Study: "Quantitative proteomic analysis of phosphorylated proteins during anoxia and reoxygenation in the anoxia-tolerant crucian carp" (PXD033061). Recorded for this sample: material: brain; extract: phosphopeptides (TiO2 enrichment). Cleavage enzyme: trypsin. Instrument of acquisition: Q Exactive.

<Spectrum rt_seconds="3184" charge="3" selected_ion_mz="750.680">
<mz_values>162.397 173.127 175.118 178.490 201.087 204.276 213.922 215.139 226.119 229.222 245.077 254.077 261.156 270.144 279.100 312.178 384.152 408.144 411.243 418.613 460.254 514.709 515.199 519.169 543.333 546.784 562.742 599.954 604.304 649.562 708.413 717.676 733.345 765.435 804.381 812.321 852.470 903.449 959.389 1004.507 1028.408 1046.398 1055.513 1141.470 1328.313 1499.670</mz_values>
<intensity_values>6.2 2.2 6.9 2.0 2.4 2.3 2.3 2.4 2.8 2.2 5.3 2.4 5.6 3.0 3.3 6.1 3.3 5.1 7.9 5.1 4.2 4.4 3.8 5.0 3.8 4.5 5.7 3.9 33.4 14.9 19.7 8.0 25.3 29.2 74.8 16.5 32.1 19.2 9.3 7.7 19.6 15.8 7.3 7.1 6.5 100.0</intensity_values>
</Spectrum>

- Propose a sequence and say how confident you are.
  {"SEQHTDNFSLSTVAEGSQANK": "99%"}

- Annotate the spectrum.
  1499.670 is b14-18; 804.381 is y8; 604.304 is y6; 733.345 is y7; 1028.408 is b9-18; 903.449 is y9; 812.321 is b7; 1046.398 is b9; 959.389 is b8; 1004.507 is y10; 1141.470 is b10-18; 261.156 is y2; 514.709 is b9-18^2; 460.254 is y4; 515.199 is b9-17^2; 201.087 is internal-AE

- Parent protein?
  Chondroitin sulfate proteoglycan 5b isoform X1 (cspg5b, A0A6P6RIY3, Carassius auratus), residues 375 to 395.

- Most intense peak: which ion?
  m/z 1499.670 is b14-18: the first 14 residues (SEQHTDNFSLSTVA), charge 1+ after loss of water.